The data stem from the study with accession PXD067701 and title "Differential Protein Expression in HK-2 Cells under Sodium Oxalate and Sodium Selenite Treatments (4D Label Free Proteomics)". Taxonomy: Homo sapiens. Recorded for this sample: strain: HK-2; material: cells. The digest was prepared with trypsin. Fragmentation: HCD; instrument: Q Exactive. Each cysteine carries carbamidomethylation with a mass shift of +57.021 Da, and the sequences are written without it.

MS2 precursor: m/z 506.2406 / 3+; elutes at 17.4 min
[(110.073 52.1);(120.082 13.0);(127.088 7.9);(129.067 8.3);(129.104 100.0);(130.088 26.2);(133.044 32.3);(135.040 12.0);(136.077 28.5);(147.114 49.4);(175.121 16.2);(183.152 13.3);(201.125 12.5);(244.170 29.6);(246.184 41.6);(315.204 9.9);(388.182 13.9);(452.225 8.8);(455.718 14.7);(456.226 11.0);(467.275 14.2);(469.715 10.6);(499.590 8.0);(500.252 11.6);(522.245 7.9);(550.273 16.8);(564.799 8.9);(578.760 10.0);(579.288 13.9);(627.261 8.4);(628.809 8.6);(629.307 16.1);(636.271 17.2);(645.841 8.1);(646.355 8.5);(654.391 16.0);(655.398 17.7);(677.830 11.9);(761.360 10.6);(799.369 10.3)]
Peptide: DGGHLTHGYMSDVK
How sure: 0.90
Alternative assignments: nothing close
Mods: none
Chemical formula: C64H97N19O22S
Backbone bonds with an ion: 5 of 13
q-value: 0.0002
Protein's organism: Homo sapiens
Precursor neutral mass: 1515.700 Da
Specificity: one end was not made by the enzyme
Fragment ions: [(110.073, "immonium H"), (129.104, "y(1)-H2O"), (130.088, "y(1)-NH3"), (136.077, "immonium Y"), (147.114, "y(1)"), (246.184, "y(2)"), (388.182, "b(8)^2"), (469.715, "b(9)^2"), (579.288, "y(5)"), (627.261, "b(12)-H2O^2"), (636.271, "b(12)^2"), (799.369, "y(7)")]